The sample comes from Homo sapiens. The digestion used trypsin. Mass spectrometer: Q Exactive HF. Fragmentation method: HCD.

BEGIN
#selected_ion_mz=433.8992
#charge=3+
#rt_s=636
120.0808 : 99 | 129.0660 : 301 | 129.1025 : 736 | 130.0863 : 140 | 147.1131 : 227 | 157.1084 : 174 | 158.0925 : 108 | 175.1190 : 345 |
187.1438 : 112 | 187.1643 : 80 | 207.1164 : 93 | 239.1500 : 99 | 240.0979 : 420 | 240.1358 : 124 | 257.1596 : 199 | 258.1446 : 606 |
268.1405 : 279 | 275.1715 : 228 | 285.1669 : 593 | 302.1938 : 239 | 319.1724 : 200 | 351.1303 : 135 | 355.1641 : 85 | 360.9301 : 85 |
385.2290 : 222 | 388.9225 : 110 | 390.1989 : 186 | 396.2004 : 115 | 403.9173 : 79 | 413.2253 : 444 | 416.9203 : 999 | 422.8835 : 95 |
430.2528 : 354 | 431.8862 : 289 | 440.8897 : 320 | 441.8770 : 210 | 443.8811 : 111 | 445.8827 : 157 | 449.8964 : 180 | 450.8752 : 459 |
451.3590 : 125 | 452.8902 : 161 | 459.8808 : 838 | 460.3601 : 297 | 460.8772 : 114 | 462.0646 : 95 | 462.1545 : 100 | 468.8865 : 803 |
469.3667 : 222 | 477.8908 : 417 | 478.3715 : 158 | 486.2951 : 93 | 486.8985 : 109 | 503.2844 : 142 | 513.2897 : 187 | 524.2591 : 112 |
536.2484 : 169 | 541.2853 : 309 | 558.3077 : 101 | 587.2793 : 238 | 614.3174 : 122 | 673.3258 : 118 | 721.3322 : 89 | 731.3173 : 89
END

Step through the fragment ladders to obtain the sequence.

Precursor neutral mass is 1298.676 Da (m/z 433.8992, charge state 3+).

y ions read from the C-terminal end; the starting point is water plus a proton (19.018):
y1 147.1131: +128.0953 = K
y2 275.1715: +128.0584 = Q
y3 390.1989: +115.0274 = D
y4 503.2844: +113.0855 = L/I
Last y -> MH+ (whole peptide): 796.40 = a stretch of undetermined residues

b series, N-terminal end first, starting from the mass of a proton (1.007):
b2 285.1669: +284.1596 = tentatively Q + R, order unknown
b3 413.2253: +128.0584 = Q
b4 541.2853: +128.0600 = Q

The complement of y 503.2844 lies 256.12 from b 541.2853: a mass that would fit Q + Q

Putting the steps together: <gap 284.1596>QQ<gap 256.12>LDQK. This is not a full sequence. I and L are not distinguished.

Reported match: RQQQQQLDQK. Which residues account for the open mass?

284.1596 = RQ (calculated 284.160)
256.12 = QQ (calculated 256.117)
Total: 1298.669 Da calculated, 1298.676 Da from the precursor.

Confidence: almost certain, 99%
Assignments: 147.1131 (y1+); 275.1715 (y2+); 390.1989 (y3+); 503.2844 (y4+); 285.1669 (b2+); 413.2253 (b3+); 207.1164 (b3++); 541.2853 (b4+); 129.1025 (y1-H2O+); 130.0863 (y1-NH3+); 257.1596 (y2-H2O+); 258.1446 (y2-NH3+); 614.3174 (y5-NH3+); 268.1405 (b2-NH3+); 396.2004 (b3-NH3+); 524.2591 (b4-NH3+); 385.2290 (a3+); 513.2897 (a4+)